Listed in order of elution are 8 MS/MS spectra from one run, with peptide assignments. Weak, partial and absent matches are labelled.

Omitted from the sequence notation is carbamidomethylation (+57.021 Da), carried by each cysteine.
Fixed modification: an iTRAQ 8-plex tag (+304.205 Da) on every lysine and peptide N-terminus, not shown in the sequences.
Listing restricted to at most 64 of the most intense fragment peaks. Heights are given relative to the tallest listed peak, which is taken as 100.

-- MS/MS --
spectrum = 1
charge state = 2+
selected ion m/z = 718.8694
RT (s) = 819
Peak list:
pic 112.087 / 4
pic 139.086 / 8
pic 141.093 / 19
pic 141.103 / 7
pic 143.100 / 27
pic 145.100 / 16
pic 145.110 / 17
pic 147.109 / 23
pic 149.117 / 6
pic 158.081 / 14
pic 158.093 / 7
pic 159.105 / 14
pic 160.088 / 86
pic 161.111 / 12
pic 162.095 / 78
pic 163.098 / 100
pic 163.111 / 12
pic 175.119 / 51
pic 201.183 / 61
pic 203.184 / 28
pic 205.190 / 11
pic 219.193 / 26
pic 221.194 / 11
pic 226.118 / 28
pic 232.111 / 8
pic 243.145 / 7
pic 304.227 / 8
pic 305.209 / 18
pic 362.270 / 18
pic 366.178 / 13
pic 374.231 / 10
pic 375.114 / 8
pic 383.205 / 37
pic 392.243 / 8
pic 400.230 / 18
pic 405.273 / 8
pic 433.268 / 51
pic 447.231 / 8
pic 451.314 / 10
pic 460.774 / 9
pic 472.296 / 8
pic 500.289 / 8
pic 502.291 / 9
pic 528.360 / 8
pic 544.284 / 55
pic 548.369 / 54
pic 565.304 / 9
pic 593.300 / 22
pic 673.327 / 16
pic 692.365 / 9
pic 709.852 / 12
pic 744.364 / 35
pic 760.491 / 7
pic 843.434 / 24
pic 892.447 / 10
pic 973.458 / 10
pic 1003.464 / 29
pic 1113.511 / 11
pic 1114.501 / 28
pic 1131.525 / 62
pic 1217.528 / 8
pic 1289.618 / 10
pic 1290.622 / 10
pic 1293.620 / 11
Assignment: QCVAEGSPQR selected as M+1
Confidence in the match: 0.99
Molecular formula: C51[13C]7H98N19[15N]O20S | Calculated mass: 1434.7192 Da | Neutral mass: 1435.724 Da (M+1 peak)
Identified fragments:
  175.119 y(1)
  400.230 y(3)
  544.284 y(5)
  673.327 y(6)
  744.364 y(7)
  843.434 y(8)
  1003.464 y(9)
  433.268 b(1)
  593.300 b(2)
  692.365 b(3)
  892.447 b(5)
  158.093 y(1)-NH3
  383.205 y(3)-NH3
  405.273 a(1)
  565.304 a(2)
  709.852 p-NH3++
  112.087 immonium R-NH3

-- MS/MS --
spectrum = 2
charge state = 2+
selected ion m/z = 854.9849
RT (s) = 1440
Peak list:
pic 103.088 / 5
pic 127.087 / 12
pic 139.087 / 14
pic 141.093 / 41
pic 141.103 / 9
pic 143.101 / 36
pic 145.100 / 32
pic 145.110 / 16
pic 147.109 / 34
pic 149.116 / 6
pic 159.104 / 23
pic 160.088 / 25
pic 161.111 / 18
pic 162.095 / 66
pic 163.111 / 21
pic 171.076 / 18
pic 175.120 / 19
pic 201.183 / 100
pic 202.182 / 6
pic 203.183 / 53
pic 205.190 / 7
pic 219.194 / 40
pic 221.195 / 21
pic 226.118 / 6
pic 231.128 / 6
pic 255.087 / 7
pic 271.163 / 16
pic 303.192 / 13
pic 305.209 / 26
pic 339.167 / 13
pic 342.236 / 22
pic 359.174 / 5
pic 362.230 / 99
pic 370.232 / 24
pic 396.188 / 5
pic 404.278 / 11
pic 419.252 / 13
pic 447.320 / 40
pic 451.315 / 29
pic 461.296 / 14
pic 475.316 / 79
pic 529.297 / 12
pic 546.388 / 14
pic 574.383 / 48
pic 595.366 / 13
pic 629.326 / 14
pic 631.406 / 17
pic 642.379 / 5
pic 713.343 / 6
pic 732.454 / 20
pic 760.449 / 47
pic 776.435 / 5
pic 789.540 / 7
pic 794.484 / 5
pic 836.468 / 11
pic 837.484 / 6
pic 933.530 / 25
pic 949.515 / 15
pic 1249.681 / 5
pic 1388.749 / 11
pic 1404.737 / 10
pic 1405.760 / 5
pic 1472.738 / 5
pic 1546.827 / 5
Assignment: GLVGEP[+15.9949]GP[+15.9949]AGSK
Confidence in the match: 0.75
Not ruled out: something else (0.25)
Neutral mass: 1707.955 Da
Identified fragments:
  451.315 y(1)
  595.366 y(3)
  836.468 y(6)
  949.515 y(7)
  362.230 b(1)
  475.316 b(2)
  574.383 b(3)
  631.406 b(4)
  760.449 b(5)
  447.320 a(2)
  546.388 a(3)
  732.454 a(5)
  305.209 cleaved tag

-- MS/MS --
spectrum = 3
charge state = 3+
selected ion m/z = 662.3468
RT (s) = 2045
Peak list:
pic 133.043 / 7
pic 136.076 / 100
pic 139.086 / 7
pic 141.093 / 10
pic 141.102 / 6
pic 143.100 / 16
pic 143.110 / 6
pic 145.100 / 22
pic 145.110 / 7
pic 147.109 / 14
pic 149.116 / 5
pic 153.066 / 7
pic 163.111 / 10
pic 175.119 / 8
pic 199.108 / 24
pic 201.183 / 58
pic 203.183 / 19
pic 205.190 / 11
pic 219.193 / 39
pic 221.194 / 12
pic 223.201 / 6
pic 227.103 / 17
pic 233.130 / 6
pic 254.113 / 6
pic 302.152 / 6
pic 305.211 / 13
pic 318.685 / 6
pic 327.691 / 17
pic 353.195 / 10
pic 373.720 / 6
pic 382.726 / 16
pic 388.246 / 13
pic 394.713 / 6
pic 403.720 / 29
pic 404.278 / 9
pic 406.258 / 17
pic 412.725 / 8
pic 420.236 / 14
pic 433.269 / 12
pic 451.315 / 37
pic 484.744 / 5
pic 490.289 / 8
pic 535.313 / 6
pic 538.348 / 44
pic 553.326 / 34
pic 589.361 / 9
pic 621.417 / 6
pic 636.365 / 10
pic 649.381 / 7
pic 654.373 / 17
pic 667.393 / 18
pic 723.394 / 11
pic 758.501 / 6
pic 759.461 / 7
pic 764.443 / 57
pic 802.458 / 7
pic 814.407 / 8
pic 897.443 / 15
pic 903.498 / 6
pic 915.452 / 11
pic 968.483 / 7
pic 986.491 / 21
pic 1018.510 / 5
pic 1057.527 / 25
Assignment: TFTCTAAYPESK selected as M+1
Confidence in the match: 0.99
Molecular formula: C74[13C]14H138N20[15N]2O27S | Calculated mass: 1983.0233 Da | Neutral mass: 1984.019 Da (M+1 peak)
Identified fragments:
  451.315 y(1)
  538.348 y(2)
  667.393 y(3)
  764.443 y(4)
  382.726 y(4)++
  406.258 b(1)
  553.326 b(2)
  654.373 b(3)
  814.407 b(4)
  915.452 b(5)
  986.491 b(6)
  1057.527 b(7)
  649.381 y(3)-H2O
  373.720 y(4)-H2O++
  535.313 b(2)-H2O
  636.365 b(3)-H2O
  897.443 b(5)-H2O
  968.483 b(6)-H2O
  199.108 internal PE-CO
  227.103 internal PE
  133.043 immonium C(cam)
  136.076 immonium Y
  305.211 cleaved tag

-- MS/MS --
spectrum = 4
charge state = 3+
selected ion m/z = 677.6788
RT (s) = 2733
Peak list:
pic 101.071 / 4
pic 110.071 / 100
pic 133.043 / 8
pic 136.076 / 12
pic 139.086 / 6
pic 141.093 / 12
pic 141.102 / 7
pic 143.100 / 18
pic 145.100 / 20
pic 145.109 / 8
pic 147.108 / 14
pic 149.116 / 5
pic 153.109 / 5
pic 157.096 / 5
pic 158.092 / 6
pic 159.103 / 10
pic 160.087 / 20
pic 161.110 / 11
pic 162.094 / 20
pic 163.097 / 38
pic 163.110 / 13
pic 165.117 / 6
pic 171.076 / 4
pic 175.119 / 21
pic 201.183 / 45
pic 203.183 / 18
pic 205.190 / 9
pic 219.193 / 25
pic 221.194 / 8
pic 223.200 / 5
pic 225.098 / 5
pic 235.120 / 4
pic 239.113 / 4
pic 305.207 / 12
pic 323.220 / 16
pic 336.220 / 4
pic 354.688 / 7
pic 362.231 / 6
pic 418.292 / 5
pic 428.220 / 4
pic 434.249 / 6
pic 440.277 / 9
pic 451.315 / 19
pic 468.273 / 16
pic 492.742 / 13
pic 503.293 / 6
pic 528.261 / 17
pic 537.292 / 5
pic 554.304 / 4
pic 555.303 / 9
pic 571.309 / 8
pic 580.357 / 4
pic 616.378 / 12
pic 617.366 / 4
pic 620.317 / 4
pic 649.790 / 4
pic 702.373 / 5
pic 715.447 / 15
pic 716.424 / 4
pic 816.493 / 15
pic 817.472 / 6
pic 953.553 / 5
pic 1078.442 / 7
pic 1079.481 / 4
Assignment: YSFCTDHTVLVQTR
Confidence in the match: 0.99
Molecular formula: C82[13C]7H139N24[15N]O27S | Calculated mass: 2030.0198 Da | Neutral mass: 2030.015 Da
Identified fragments:
  175.119 y(1)
  503.293 y(4)
  616.378 y(5)
  715.447 y(6)
  816.493 y(7)
  953.553 y(8)
  468.273 b(1)
  555.303 b(2)
  702.373 b(3)
  158.092 y(1)-NH3
  537.292 b(2)-H2O
  649.790 b(8)-H2O++
  440.277 a(1)
  101.071 immonium Q
  110.071 immonium H
  133.043 immonium C(cam)
  136.076 immonium Y

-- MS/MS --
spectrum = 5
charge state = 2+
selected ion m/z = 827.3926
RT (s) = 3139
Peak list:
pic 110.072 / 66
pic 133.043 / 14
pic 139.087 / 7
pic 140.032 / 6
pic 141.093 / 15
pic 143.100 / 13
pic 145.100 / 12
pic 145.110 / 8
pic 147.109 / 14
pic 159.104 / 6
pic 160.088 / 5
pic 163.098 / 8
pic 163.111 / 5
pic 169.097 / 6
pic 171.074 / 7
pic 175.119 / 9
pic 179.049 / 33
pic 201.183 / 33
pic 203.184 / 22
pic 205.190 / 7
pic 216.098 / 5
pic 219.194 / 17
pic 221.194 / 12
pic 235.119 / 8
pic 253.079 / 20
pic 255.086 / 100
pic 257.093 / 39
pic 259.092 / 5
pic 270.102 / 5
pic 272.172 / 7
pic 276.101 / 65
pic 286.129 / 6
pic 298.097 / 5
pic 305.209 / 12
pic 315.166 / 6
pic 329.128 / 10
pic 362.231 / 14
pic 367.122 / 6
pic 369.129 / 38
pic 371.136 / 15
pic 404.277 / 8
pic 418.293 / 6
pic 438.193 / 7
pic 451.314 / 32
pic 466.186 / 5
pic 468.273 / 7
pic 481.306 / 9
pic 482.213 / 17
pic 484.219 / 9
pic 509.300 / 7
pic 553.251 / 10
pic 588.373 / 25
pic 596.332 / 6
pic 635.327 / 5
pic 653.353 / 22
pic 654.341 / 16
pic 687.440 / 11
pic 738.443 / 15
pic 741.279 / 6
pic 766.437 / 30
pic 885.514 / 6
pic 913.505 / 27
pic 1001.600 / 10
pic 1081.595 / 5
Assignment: GFSGIFPACHPC
Confidence in the match: 0.99
Molecular formula: C67[13C]7H108N19[15N]O19S2 | Calculated mass: 1652.7746 Da | Neutral mass: 1652.771 Da | Termini: one end was not made by the enzyme
Identified fragments:
  179.049 y(1)
  276.101 y(2)
  741.279 y(6)
  362.231 b(1)
  509.300 b(2)
  596.332 b(3)
  653.353 b(4)
  766.437 b(5)
  913.505 b(6)
  1081.595 b(8)
  481.306 a(2)
  738.443 a(5)
  885.514 a(6)
  329.128 internal PAC
  369.129 internal ACH
  466.186 internal PACH
  110.072 immonium H
  133.043 immonium C(cam)
  305.209 cleaved tag

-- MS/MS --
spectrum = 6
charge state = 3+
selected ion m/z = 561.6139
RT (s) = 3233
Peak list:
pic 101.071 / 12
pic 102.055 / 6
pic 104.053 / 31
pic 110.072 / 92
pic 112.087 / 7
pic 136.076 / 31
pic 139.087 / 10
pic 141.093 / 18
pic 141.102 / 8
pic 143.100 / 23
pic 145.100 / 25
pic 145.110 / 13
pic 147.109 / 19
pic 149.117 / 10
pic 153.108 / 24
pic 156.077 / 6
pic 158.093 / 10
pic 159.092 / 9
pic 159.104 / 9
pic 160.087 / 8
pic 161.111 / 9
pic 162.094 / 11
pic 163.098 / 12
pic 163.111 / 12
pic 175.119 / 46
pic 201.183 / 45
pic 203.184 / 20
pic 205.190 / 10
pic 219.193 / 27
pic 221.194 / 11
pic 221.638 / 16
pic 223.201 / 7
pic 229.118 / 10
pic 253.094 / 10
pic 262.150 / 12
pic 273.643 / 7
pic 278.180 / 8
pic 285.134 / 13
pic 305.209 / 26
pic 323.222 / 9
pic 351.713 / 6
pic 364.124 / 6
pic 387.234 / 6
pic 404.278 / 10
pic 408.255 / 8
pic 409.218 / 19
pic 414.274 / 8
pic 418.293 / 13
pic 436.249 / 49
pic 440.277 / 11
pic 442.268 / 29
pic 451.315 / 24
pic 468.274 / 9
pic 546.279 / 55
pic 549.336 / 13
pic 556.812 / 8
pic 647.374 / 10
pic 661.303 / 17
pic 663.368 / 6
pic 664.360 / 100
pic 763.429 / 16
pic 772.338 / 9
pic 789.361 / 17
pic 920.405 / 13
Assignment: MLDVMQDHFSR
Confidence in the match: 0.99
Molecular formula: C65[13C]7H115N20[15N]O21S2 | Calculated mass: 1681.8223 Da | Neutral mass: 1681.820 Da | Termini: one end was not made by the enzyme
Identified fragments:
  175.119 y(1)
  262.150 y(2)
  409.218 y(3)
  546.279 y(4)
  273.643 y(4)++
  661.303 y(5)
  789.361 y(6)
  920.405 y(7)
  436.249 b(1)
  549.336 b(2)
  664.360 b(3)
  763.429 b(4)
  158.093 y(1)-NH3
  772.338 y(6)-NH3
  408.255 a(1)
  229.118 internal LD
  253.094 internal DH
  285.134 internal HF
  101.071 immonium Q
  104.053 immonium M
  110.072 immonium H
  112.087 immonium R-NH3
  305.209 cleaved tag

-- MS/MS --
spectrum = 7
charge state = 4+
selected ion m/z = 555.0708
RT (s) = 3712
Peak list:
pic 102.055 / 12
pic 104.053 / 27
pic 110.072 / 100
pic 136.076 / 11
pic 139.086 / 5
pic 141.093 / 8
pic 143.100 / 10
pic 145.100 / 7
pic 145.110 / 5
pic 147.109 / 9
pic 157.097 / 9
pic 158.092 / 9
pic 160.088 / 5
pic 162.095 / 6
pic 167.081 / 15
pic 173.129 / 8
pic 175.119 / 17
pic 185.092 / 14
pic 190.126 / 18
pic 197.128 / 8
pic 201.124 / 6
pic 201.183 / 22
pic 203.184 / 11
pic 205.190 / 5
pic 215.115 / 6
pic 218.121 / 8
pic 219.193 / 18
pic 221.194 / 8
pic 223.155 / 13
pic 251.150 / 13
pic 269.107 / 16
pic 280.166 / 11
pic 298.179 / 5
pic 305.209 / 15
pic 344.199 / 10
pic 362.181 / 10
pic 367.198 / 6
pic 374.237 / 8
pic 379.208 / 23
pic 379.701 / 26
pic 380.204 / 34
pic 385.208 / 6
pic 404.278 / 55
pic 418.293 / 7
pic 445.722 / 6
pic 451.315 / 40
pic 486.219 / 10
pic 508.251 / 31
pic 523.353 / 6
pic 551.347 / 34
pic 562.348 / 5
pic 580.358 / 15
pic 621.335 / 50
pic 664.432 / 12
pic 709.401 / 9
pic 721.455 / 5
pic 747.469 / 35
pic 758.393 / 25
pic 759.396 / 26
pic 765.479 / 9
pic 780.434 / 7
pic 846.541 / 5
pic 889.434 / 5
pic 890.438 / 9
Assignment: VFLTVPSLSSTAEEK selected as M+1
Confidence in the match: 0.99
Molecular formula: C86[13C]14H166N22[15N]2O31 | Calculated mass: 2215.2561 Da | Neutral mass: 2216.254 Da (M+1 peak)
Identified fragments:
  451.315 y(1)
  580.358 y(2)
  709.401 y(3)
  780.434 y(4)
  404.278 b(1)
  551.347 b(2)
  664.432 b(3)
  765.479 b(4)
  562.348 y(2)-H2O
  747.469 b(4)-H2O
  846.541 b(5)-H2O
  523.353 a(2)
  385.208 internal TVPS
  102.055 immonium E
  305.209 cleaved tag

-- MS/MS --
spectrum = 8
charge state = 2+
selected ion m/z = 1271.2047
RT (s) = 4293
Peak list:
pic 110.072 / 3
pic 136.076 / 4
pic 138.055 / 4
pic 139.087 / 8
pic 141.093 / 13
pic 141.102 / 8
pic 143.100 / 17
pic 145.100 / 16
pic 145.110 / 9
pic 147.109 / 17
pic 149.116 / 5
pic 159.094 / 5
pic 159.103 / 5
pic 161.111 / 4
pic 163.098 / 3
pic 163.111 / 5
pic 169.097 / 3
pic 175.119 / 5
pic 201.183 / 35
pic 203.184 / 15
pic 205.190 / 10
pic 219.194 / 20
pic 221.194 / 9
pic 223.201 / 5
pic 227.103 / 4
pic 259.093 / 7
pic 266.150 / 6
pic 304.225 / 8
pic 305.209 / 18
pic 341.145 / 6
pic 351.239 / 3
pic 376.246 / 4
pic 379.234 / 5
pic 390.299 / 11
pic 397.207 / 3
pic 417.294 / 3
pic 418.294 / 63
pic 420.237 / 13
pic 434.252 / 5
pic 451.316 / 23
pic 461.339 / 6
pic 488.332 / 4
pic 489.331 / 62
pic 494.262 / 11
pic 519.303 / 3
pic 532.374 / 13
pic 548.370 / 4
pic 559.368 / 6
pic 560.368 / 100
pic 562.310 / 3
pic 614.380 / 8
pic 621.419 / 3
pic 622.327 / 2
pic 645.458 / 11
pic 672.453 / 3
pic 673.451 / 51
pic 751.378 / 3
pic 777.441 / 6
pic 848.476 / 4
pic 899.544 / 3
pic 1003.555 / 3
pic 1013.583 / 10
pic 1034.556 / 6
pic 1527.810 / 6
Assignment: LAALPENPPAIDWAYYK selected as M+1
Confidence in the match: 0.99
Molecular formula: C107[13C]14H182N26[15N]2O31 | Calculated mass: 2539.3936 Da | Neutral mass: 2540.395 Da (M+1 peak)
Identified fragments:
  451.316 y(1)
  614.380 y(2)
  777.441 y(3)
  848.476 y(4)
  1034.556 y(5)
  1527.810 y(10)
  418.294 b(1)
  489.331 b(2)
  560.368 b(3)
  673.451 b(4)
  899.544 b(6)
  1013.583 b(7)
  390.299 a(1)
  461.339 a(2)
  532.374 a(3)
  645.458 a(4)
  141.102 internal PA-CO
  169.097 internal PA
  227.103 internal PE
  266.150 internal PPA
  341.145 internal PEN
  379.234 internal PPAI
  397.207 internal PAID
  494.262 internal PPAID
  136.076 immonium Y
  305.209 cleaved tag

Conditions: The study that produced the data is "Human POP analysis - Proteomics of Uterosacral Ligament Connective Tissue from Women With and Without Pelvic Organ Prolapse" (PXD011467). The sample originates from Homo sapiens. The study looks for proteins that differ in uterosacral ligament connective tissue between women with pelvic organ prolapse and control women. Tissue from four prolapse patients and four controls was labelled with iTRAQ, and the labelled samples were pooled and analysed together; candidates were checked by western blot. The sample: material: uterosacral ligament connective tissue. Enzymatic digestion was performed using trypsin. Acquired on Q Exactive.